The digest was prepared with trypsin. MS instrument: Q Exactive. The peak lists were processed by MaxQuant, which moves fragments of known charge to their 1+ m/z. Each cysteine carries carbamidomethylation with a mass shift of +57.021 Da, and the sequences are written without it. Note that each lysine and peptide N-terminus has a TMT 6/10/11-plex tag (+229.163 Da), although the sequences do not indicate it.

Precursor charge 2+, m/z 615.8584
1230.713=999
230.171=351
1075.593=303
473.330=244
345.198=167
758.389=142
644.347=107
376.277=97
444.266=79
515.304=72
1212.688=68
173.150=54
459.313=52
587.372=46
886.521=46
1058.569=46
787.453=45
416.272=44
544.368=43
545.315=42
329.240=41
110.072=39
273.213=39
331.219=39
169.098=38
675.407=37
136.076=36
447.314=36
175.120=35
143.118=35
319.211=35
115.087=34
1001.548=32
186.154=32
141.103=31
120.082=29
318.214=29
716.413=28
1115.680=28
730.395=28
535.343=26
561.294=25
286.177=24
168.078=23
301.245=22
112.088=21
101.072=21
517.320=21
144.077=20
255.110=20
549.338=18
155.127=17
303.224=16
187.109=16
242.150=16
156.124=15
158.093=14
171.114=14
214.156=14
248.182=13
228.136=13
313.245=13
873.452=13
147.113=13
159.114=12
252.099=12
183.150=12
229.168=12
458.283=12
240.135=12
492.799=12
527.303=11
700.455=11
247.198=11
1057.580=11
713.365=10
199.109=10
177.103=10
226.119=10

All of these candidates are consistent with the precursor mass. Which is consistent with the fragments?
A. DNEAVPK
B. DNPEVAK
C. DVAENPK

DVAENPK (C).

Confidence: 0.99
Marked peaks: 230.171 (cleaved tag); 345.198 (b1); 376.277 (y1); 416.272 (a2); 444.266 (b2); 473.330 (y2); 515.304 (b3); 587.372 (y3); 644.347 (b4); 716.413 (y4); 730.395 (a5); 758.389 (b5); 787.453 (y5); 886.521 (y6); 1230.713 (prec)